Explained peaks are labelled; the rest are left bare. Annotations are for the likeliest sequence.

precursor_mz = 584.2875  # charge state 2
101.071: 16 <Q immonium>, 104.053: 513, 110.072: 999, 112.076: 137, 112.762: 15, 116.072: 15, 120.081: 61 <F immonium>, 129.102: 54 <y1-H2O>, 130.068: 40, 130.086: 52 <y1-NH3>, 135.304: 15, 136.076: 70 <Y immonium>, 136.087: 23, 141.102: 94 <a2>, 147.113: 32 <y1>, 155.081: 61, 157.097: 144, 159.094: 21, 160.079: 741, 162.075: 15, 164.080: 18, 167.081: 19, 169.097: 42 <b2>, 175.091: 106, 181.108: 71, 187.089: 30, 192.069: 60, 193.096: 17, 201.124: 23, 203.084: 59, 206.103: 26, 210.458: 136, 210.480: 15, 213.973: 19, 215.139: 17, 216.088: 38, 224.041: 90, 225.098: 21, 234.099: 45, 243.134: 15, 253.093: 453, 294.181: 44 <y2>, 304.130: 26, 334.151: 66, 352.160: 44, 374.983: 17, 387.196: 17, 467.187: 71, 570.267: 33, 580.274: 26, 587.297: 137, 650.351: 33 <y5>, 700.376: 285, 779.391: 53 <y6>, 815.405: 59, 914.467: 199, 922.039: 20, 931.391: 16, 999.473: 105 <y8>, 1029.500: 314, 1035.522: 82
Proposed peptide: APGYEDLQFK, favoured, 75%; HDVDLPWER isolated at M+1, outside chance, 10%; other, outside chance, 15%

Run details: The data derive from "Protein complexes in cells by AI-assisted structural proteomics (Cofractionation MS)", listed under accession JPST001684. In terms of species, the sample is from Bacillus subtilis subsp. subtilis str. 168. Recorded for this sample: strain: 168. Digested with trypsin. The mass spectrometer used for acquisition was Q Exactive.